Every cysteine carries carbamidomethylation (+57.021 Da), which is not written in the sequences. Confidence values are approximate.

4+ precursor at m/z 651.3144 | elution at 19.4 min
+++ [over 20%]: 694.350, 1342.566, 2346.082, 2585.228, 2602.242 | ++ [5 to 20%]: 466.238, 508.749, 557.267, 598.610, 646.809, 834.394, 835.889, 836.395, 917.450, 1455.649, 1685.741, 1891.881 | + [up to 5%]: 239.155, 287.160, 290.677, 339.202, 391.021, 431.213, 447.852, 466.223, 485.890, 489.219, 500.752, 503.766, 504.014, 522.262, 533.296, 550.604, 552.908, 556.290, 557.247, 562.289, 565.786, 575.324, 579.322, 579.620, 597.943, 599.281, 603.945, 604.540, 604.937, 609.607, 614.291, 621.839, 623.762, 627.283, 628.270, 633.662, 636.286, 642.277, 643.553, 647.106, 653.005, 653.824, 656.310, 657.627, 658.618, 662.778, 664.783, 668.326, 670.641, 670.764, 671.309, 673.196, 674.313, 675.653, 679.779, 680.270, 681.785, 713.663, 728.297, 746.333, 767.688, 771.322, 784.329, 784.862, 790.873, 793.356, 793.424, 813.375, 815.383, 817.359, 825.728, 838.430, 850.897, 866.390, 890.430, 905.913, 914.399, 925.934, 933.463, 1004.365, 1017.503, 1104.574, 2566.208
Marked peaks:
y3+	466.238
y4+	579.322
y5+	694.350
y6+	793.424
y12+	1342.566
y13+	1455.649
y14++	784.862
y21+	2346.082
b7+	834.394
b8+	933.463
y12-H2O++	662.778
b3-NH3+	339.202
b6-NH3+	746.333
b9-H2O++	508.749
b10-NH3++	565.786
b11-H2O++	621.839
b18-NH3+	1891.881
precursor-H2O++++	646.809
precursor+	2602.242
Top hit: QKVEDYAVTILPAGGNDVDLYQR with a calcium ion in place of two protons (+37.947 Da); the site is not settled, low, 40%

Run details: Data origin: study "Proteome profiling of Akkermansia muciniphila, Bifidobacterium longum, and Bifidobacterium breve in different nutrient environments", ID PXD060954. The sample was obtained from Akkermansia muciniphila ATCC BAA-835. The proteins underwent trypsin digestion. Measured on timsTOF Pro.